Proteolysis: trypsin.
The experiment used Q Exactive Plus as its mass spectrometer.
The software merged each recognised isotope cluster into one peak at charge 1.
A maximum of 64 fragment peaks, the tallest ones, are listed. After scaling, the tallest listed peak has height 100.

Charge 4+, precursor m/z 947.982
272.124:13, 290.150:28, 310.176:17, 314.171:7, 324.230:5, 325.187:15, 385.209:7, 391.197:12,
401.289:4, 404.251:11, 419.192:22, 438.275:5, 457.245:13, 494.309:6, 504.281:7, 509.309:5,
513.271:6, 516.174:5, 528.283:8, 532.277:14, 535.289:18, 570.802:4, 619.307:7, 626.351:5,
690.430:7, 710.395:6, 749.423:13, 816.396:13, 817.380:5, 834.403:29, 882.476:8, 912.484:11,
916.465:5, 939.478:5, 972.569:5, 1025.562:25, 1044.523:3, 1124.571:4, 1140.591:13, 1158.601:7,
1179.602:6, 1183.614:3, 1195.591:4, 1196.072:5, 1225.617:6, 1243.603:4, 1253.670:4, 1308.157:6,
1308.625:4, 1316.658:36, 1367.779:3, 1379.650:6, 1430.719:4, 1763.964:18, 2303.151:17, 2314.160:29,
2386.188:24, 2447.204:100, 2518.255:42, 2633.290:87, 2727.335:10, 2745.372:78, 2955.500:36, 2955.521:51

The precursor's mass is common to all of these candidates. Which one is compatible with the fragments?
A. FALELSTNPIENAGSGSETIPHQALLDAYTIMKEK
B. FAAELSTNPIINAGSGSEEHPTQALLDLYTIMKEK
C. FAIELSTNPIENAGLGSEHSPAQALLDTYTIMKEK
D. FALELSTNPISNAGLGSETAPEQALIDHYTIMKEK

Option B: FAAELSTNPIINAGSGSEEHPTQALLDLYTIMKEK.

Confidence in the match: 99%
Assigned peaks:
y22: 2447.20
y25: 2745.37
y27: 2955.52
y23: 2518.26
y24 2+: 1316.66
b8: 834.40
b3: 290.15
y8: 1025.56
b4: 419.19
y4: 535.29
y15: 1763.96
y20: 2303.15
internal NPI: 325.19
b5: 532.28
internal AAE: 272.12
y6: 749.42
y9: 1140.59
y22 3+: 816.40
a4: 391.20
y3: 404.25
y7: 912.48
y25-H2O: 2727.34
y15 2+: 882.48
internal AAEL: 385.21
internal AEL: 314.17
y8-H2O 2+: 504.28
b6: 619.31
y12-H2O 2+: 710.40
y24-NH3 2+: 1308.16
b8-NH3: 817.38
internal PIINA: 509.31
internal PII: 324.23
b28-NH3 2+: 1430.72
y21 2+: 1195.59
y10: 1253.67
y9 2+: 570.80
b10: 1044.52